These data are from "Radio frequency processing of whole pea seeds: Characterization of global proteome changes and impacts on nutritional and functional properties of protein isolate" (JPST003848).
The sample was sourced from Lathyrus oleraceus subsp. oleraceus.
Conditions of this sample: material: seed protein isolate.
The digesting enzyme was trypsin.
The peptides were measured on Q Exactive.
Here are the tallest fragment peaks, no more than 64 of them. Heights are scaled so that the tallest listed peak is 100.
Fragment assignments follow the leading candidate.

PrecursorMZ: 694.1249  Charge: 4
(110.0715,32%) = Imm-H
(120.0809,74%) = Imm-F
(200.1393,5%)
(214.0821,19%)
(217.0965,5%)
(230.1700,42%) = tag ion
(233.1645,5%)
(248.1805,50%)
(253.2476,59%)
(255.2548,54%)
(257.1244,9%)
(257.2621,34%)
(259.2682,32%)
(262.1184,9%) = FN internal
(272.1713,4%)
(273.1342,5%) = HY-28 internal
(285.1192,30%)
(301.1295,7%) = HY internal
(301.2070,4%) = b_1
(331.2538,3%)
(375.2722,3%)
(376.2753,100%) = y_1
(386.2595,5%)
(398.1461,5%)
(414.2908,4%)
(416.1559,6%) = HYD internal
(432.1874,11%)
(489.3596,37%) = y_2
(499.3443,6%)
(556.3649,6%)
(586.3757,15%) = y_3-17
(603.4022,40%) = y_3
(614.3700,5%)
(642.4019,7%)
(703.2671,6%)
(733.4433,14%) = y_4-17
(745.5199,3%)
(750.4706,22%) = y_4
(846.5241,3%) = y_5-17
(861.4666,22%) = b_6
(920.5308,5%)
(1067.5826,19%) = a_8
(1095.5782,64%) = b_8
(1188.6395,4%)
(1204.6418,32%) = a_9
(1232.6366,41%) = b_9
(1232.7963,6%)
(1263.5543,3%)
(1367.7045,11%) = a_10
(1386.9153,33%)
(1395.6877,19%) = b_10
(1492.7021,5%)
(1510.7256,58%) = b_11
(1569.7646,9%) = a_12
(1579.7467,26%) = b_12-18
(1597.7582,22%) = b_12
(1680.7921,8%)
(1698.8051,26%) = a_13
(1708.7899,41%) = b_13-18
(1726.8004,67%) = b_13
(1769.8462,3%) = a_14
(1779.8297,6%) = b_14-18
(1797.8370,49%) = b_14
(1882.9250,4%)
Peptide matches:
#1 [TMT6plex]-ANAFLS[Formyl]PHHYDSEAILFNIK[TMT6plex] (favoured, 80%)